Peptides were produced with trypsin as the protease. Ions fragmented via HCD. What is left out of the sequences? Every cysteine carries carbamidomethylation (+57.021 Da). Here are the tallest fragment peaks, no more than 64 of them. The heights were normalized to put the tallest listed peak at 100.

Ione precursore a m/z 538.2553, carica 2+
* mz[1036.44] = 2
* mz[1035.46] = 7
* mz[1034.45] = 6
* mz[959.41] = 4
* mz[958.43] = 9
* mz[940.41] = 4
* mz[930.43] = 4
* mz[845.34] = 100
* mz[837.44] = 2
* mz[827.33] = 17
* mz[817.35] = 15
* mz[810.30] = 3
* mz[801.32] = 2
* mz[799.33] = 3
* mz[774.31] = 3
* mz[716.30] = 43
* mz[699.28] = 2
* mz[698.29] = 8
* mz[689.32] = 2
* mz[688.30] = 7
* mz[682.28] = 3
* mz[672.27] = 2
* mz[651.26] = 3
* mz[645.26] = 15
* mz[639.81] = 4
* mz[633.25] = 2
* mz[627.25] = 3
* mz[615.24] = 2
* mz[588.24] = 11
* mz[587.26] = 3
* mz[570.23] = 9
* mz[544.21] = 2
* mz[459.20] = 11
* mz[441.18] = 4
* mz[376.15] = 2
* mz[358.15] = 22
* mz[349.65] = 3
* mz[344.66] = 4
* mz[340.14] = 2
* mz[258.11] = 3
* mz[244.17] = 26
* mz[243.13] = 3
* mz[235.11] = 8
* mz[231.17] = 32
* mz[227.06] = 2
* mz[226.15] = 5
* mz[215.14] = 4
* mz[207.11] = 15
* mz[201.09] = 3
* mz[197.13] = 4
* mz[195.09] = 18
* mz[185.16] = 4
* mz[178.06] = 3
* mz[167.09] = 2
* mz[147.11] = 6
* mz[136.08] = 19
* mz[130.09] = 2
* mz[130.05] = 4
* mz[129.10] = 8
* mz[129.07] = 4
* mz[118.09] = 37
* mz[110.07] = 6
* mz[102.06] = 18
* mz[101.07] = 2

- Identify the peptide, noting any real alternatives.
  GHYTEGAELV, 99%

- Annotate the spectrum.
  118.09 (y1), 231.17 (y2), 195.09 (b2), 358.15 (b3), 459.20 (b4), 588.24 (b5), 645.26 (b6), 716.30 (b7), 845.34 (b8), 958.43 (b9), 340.14 (b3-H2O), 441.18 (b4-H2O), 570.23 (b5-H2O), 627.25 (b6-H2O), 698.29 (b7-H2O), 349.65 (b7-H2O(2+)), 827.33 (b8-H2O), 940.41 (b9-H2O), 167.09 (a2), 817.35 (a8), 930.43 (a9), 101.07 (internal GA-CO), 129.07 (internal GA), 201.09 (internal AE), 215.14 (internal EL-CO), 243.13 (internal EL), 258.11 (internal EGA), 102.06 (imm. E), 110.07 (imm. H), 136.08 (imm. Y)

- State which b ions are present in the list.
  b2, b3, b4, b5, b6, b7, b8 and b9.